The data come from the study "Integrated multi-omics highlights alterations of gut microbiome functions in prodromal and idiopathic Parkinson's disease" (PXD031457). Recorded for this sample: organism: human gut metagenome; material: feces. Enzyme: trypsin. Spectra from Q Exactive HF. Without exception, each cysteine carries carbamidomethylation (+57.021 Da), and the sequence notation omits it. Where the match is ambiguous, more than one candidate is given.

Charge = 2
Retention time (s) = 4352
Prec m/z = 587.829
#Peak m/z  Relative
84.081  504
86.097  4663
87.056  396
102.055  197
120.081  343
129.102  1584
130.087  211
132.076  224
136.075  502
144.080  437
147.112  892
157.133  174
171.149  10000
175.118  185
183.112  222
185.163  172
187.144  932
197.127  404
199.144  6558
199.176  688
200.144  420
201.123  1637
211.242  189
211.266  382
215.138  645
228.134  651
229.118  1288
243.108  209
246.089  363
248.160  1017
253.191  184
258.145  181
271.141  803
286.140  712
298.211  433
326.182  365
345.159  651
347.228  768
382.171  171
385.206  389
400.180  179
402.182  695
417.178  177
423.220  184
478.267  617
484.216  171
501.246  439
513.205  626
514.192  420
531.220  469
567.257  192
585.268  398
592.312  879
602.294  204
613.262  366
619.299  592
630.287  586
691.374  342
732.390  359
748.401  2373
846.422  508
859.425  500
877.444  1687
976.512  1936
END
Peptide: VVVEGVNMVTK
Probability: 99%
Modified residues: none | Formula: C51H91N13O16S | Matched intensity: 69% | Bond coverage: 9 of 10 | Observed mass: 1173.643 Da | Order not shown by the fragments: none
Ion assignments: 84.081 is imm(K-NH3); 87.056 is imm(N); 102.055 is imm(E); 129.102 is y1-H2O; 130.087 is y1-NH3; 147.112 is y1; 171.149 is a2; 183.112 is internal VT-H2O; 199.144 is b2; 200.144 is b2 iso1; 201.123 is internal VT; 229.118 is internal VE; 246.089 is internal NM; 248.160 is y2; 271.141 is internal GVN; 286.140 is internal VEG; 298.211 is b3; 345.159 is internal VNM; 347.228 is y3; 385.206 is internal VVEG; 400.180 is internal EGVN; 402.182 is internal GVNM; 478.267 is y4; 592.312 is y5; 691.374 is y6; 748.401 is y7; 859.425 is y8-H2O; 877.444 is y8; 976.512 is y9